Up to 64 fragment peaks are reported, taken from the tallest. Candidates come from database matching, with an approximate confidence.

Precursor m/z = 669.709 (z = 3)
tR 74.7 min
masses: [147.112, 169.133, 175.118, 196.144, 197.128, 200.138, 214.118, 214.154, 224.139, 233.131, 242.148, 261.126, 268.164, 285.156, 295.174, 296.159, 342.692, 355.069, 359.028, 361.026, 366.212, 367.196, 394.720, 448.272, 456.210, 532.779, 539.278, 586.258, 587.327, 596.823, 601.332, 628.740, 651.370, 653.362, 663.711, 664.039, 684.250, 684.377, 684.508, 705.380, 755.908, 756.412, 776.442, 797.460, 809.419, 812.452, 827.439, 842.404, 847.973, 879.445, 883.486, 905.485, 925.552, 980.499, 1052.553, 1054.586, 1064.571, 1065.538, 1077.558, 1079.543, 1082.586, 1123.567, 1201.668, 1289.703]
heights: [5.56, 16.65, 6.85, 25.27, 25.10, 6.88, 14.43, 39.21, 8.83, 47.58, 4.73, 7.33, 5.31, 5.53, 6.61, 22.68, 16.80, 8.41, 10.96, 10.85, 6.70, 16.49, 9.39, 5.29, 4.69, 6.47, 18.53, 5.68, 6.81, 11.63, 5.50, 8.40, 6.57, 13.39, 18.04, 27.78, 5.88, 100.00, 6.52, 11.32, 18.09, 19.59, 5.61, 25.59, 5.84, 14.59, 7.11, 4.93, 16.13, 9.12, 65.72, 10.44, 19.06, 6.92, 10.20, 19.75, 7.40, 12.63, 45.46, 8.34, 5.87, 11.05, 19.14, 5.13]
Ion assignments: {"175.118": "y1 +R", "587.327": "y5", "684.377": "y6 +P", "342.692": "y6^2", "797.460": "y7 +L", "925.552": "y8 +K", "1054.586": "y9 +E", "1201.668": "y10 +F", "601.332": "y10^2", "705.380": "y12^2 +AH", "755.908": "y13^2 +T", "812.452": "y14^2 +L", "847.973": "y15^2 +A", "883.486": "y16^2 +A", "242.148": "b2 +QI", "224.139": "b2-H2O", "295.174": "b3-H2O", "296.159": "b3-NH3", "366.212": "b4-H2O", "367.196": "b4-NH3", "651.370": "b7-H2O", "394.720": "b8-H2O^2", "1065.538": "b10-NH3", "532.779": "b10-H2O^2", "596.823": "b11-H2O^2", "653.362": "b12-H2O^2", "214.154": "a2", "663.711": "p-H2O^3", "664.039": "p-NH3^3", "756.412": "y13^2+i"}
What it could be:
* QIAALTAHFEKLPAQVNR	almost certain, 99%
Modified residues: none
Formula: C90H147N27O25
Share of listed intensity explained: 60%
Cleavages seen: 12 of 17
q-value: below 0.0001
Protein: Dehydrogenase (BATR1942_00615, A0ABM5LTB2)
Protein positions: 118-135
Species: Bacillus atrophaeus
Neutral mass: 2006.105 Da
Residues the ladder does not order: Q1-I2, A7-H8, A14-N17
Probable co-eluting peptide: VNAFETVQTVTK (2+, m/z 668.86): y1 147.112, b2 214.118, b3 285.156, y4 448.272, y8 905.485, y9 1052.553

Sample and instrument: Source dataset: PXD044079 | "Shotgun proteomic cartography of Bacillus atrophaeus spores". Origin (species): Bacillus atrophaeus ATCC 9372. Experimental condition: strain: ATCC 9372; material: spores; extract: SDS-PAGE single band, trypsin digest. Proteins were digested with trypsin. The spectra were recorded on Q Exactive HF.